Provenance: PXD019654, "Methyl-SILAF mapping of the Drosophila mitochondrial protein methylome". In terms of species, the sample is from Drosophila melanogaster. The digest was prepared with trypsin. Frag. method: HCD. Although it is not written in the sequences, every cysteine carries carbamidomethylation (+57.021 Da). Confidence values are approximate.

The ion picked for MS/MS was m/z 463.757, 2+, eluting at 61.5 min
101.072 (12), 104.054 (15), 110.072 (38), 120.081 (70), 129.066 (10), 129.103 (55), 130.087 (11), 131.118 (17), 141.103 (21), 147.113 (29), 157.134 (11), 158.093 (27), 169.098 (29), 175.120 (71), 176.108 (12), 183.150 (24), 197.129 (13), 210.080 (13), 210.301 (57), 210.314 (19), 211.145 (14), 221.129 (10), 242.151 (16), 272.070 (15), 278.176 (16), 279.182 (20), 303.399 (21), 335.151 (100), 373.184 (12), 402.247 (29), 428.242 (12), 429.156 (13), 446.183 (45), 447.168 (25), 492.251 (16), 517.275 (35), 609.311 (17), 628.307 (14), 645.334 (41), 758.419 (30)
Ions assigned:
* 175.120 = y1 +R
* 402.247 = y4 +GLG
* 517.275 = y5 +N[Deamidated]
* 645.334 = y6 +Q
* 758.419 = y7 +L
* 428.242 = y8++ +P
* 169.098 = b2 +AP
* 158.093 = y1-NH3
* 628.307 = y6-NH3
* 141.103 = a2
* 101.072 = Q immonium
Proposed sequence: APLQN[Deamidated]GLGR
Assignment confidence: 99%
Other candidates: none
Mods: deamidation on N5
Molecular formula: C39H67N13O13
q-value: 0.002
Source protein: Large ribosomal subunit protein mL43 (mRpL43, Q9W1L1)
Organism: Drosophila melanogaster
Neutral mass: 925.499 Da
Residues whose order the peaks leave open: G6-G8